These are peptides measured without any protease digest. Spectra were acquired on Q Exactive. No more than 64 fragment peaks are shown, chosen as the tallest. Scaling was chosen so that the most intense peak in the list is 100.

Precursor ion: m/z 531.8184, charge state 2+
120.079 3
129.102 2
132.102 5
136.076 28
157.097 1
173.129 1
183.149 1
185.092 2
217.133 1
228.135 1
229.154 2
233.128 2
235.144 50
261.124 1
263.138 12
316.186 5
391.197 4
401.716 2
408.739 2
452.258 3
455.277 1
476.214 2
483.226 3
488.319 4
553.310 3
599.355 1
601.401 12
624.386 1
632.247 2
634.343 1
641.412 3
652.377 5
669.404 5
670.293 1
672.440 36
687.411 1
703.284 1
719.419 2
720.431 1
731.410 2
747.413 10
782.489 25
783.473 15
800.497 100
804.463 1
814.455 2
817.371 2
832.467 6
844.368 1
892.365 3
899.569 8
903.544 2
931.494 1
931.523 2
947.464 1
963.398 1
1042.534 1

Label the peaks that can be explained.
- y1, 132.102
- Y immonium, 136.076
- internal-VQ, 228.135
- a2, 235.144
- b2, 263.138
- b3, 391.197
- y4, 488.319
- y5, 601.401
- y6, 672.440
- b6, 731.410
- y7-H2O, 782.489
- y7-NH3, 783.473
- y7, 800.497
- b7-H2O, 814.455
- b7, 832.467
- y8, 899.569

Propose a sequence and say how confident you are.
1. YVQALRTVL - 99%

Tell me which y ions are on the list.
y1, y4, y5, y6, y7 and y8.